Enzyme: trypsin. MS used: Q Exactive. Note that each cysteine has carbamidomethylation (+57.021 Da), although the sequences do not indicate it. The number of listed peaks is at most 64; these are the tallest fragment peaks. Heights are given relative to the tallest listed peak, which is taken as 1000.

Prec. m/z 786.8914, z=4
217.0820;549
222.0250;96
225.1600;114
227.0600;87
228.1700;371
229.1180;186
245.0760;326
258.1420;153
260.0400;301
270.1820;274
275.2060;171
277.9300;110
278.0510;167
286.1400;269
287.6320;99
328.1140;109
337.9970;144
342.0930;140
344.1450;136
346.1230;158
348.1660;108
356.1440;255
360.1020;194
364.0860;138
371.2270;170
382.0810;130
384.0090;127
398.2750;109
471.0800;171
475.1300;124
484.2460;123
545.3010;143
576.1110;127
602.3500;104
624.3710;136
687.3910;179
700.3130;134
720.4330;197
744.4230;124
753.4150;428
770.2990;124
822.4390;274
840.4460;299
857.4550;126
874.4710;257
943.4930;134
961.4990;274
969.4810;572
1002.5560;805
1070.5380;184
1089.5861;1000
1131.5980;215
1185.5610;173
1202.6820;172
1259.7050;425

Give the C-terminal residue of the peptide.
K = lysine.

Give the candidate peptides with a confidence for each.
GIVKPEESETDEDDLDLGISPNATSEKKK
ID confidence: high, 99%

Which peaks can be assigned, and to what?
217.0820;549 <internal ES>
222.0250;96 <?>
225.1600;114 <?>
227.0600;87 <?>
228.1700;371 <internal VK>
229.1180;186 <internal DL>
245.0760;326 <internal DE>
258.1420;153 <?>
260.0400;301 <?>
270.1820;274 <b3>
275.2060;171 <y2>
277.9300;110 <?>
278.0510;167 <?>
286.1400;269 <internal DLG>
287.6320;99 <?>
328.1140;109 <internal EES-H2O>
337.9970;144 <?>
342.0930;140 <internal DED-H2O>
344.1450;136 <internal DDL>
346.1230;158 <internal EES>
348.1660;108 <?>
356.1440;255 <internal PEE>
360.1020;194 <internal DED>
364.0860;138 <?>
371.2270;170 <internal LGIS>
382.0810;130 <?>
384.0090;127 <?>
398.2750;109 <b4>
471.0800;171 <?>
475.1300;124 <internal DEDD>
484.2460;123 <?>
545.3010;143 <y10++>
576.1110;127 <?>
602.3500;104 <y5-NH3>
624.3710;136 <b6>
687.3910;179 <?>
700.3130;134 <?>
720.4330;197 <y6>
744.4230;124 <?>
753.4150;428 <b7>
770.2990;124 <?>
822.4390;274 <b8-H2O>
840.4460;299 <b8>
857.4550;126 <?>
874.4710;257 <?>
943.4930;134 <?>
961.4990;274 <?>
969.4810;572 <b9>
1002.5560;805 <y9>
1070.5380;184 <b10>
1089.5861;1000 <y10>
1131.5980;215 <?>
1185.5610;173 <b11>
1202.6820;172 <y11>
1259.7050;425 <y12>